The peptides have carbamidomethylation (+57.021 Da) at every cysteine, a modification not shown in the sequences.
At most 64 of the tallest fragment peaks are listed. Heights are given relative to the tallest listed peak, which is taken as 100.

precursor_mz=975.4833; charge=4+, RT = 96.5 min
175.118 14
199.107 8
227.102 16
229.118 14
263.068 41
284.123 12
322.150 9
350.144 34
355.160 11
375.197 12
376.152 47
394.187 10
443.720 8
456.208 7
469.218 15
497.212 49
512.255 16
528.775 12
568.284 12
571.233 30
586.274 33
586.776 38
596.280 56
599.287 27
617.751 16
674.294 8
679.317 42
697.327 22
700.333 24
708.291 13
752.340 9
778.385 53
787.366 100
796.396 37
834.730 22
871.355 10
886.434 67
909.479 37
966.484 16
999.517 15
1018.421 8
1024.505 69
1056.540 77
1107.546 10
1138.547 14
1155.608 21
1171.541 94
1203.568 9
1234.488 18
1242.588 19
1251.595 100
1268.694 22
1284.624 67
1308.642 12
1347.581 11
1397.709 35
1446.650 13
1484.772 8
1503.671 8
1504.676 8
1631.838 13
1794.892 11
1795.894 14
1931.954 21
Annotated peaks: y1 (175.118) | y3 (375.197) | y4 (512.255) | y5 (599.287) | y6 (700.333) | y7 (787.366) | y7²⁺ (394.187) | y8 (886.434) | y8²⁺ (443.720) | y9 (999.517) | y10 (1056.540) | y10²⁺ (528.775) | y11 (1155.608) | y12 (1268.694) | y14 (1484.772) | y15 (1631.838) | y16 (1794.892) | y17 (1931.954) | y17²⁺ (966.484) | y21²⁺ (1138.547) | y23²⁺ (1251.595) | y23³⁺ (834.730) | b3 (350.144) | b4 (497.212) | b5 (596.280) | b6 (697.327) | b7 (796.396) | b8 (909.479) | b9 (1024.505) | b10 (1171.541) | b10²⁺ (586.274) | b11 (1284.624) | b12 (1397.709) | y23-H2O²⁺ (1242.588) | b6-H2O (679.317) | b7-H2O (778.385) | b10-CH4SO (1107.546) | a3 (322.150) | a4 (469.218) | a5 (568.284) | internal PE-CO (199.107) | internal PE (227.102) | internal LD (229.118) | internal DM(ox) (263.068) | internal PEG (284.123) | internal PEGA (355.160) | internal LDM(ox) (376.152) | internal PEGAT (456.208) | internal PEGATD (571.233) | b10²⁺ isotope (586.776) | y16 isotope (1795.894)
Proposed sequence: (pyro)-QTHFVTVLDM(ox)LLPEGATDHYFTDLVGLVSTSHAER (secure)
Modifications: cyclisation to pyroglutamate on the N-terminus and oxidation on M10
Formula: C174H264N44O56S
Calculated monoisotopic mass: 3897.8884 Da
Share of listed intensity explained: 92%
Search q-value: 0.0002
Protein: Dolichyl-diphosphooligosaccharide--protein glycosyltransferase subunit 1 (OST1, P41543)
Protein positions: 284-318
Precursor neutral mass: 3897.904 Da

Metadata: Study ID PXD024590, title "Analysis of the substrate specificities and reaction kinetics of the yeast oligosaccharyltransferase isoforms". Species sampled: Saccharomyces cerevisiae. Immunopurified OST complexes (Ost4-1D4 tag) digested by FASP with trypsin; for site occupancy, peptides deglycosylated with EndoH; C18 ZipTip desalting; nanoLC C18 on Q Exactive, HCD data-dependent MS/MS (400–2000 m/z for occupancy, 800–2000 m/z for glycoprofiling). Experimental condition: strain: BY4742 derivative; material: purified oligosaccharyltransferase complex; genotype: OST3 complex only (ost6 deletion, OST3 overexpression, OST4-1D4 tag); extract: tryptic peptides, EndoH deglycosylated. The sample was digested using trypsin. Recorded with HCD fragmentation (instrument: Q Exactive).